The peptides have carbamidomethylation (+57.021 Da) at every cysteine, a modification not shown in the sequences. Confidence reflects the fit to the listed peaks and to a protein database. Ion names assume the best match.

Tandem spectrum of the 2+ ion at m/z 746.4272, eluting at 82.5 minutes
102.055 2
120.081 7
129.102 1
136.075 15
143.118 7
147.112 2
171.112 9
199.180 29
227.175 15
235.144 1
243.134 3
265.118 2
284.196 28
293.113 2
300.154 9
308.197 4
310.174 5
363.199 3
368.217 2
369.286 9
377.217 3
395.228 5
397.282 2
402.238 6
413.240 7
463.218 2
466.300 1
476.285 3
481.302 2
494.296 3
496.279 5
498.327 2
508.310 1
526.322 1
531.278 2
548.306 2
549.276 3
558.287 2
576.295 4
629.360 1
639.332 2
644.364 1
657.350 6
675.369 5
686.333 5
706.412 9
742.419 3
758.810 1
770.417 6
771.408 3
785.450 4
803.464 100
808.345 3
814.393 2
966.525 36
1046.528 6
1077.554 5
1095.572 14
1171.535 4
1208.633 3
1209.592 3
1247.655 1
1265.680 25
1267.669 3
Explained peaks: y7 at 803.464 | y8 at 966.525 | a2 at 199.180 | b3 at 284.196 | y11 at 1265.680 | b2 at 227.175 | Y immonium at 136.075 | y9 at 1095.572 | internal LG at 171.112 | a4 at 369.286 | y6 at 706.412 | internal GLE at 300.154 | internal LG-CO at 143.118 | internal LGLE at 413.240 | y7²⁺ at 402.238 | y9-H2O at 1077.554 | y4 at 496.279 | internal PPLS at 395.228 | y2 at 310.174 | y7-H2O at 785.450 | internal PPL at 308.197 | internal LE at 243.134 | internal PPLSV at 494.296 | y1 at 147.112 | internal GLEY at 463.218 | a5 at 498.327 | internal EY at 293.113 | internal EY-CO at 265.118 | E immonium at 102.055 | b4 at 397.282 | y11-H2O at 1247.655 | b5 at 526.322 | b5-H2O at 508.310 | y1-H2O at 129.102
Peptide: LLGLEYPPLSVYK (prob. 0.99)
PTMs: none | Chemical formula: C73H114N14O19 | Monoisotopic mass: 1490.8385 Da | Share of listed intensity explained: 80% | Backbone bonds with an ion: 9 of 12 | Protein: Male fertility factor kl5 (kl-5, Q5LJN5) | Residues: 1120-1132 | Protein's organism: Drosophila melanogaster | Measured neutral mass: 1490.840 Da | Order not fixed by the main ion series: P8-L9, S10-V11

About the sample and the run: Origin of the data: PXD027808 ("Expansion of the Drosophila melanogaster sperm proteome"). The sample analysed here came from Drosophila melanogaster. The sample: strain: w1118; material: sperm from seminal vesicles; time: 7 days old; medium: cornmeal medium. Digestion protease: trypsin. Instrument for these spectra: Q Exactive.